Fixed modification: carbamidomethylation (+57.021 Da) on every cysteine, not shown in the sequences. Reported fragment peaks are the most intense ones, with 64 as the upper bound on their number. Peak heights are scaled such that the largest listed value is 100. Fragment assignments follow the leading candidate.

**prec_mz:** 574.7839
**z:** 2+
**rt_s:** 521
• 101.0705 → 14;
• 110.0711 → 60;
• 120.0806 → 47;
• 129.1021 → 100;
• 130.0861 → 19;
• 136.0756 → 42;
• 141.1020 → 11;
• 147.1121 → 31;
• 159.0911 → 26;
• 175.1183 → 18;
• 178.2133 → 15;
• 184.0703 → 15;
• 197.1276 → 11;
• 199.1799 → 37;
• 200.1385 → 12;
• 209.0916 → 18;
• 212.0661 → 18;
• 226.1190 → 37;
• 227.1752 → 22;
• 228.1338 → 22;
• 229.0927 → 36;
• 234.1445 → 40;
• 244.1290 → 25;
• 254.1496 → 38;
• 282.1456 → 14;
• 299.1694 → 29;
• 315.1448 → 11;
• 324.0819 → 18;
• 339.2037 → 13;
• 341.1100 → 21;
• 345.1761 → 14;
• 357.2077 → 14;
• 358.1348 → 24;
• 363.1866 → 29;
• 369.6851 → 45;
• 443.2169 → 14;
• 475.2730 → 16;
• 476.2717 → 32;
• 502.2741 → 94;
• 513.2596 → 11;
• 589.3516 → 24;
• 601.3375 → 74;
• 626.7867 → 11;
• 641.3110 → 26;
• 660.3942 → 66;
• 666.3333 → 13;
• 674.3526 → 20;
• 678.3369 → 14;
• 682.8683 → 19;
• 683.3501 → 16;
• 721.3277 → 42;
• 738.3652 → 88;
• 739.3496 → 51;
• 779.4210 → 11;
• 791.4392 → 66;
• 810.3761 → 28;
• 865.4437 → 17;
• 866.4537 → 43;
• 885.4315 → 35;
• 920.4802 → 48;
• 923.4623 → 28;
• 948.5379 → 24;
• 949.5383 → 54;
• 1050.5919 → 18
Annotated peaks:
m/z 147.1121: y1
m/z 234.1445: y2
m/z 363.1866: y3
m/z 476.2717: y4
m/z 589.3516: y5
m/z 660.3942: y6
m/z 791.4392: y7
m/z 920.4802: y8
m/z 229.0927: b2
m/z 358.1348: b3
m/z 129.1021: y1-H2O
m/z 130.0861: y1-NH3
m/z 345.1761: y3-H2O
m/z 212.0661: b2-NH3
m/z 341.1100: b3-NH3
Proposed peptides:
- NNEMALLESK (prob. 0.99)
Elemental formula: C47H81N13O18S; Mass error: -0.9 ppm; Share of listed intensity explained: 29%; Backbone bonds with an ion: 8 of 9; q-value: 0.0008; Measured neutral mass: 1147.553 Da

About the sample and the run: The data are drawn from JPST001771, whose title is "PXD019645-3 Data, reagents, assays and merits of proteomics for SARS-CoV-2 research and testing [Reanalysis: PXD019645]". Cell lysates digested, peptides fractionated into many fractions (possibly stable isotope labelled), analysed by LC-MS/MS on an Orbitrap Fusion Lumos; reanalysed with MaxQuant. Sample details: material: cells. Proteins were proteolysed with trypsin. Instrument | Orbitrap Fusion Lumos.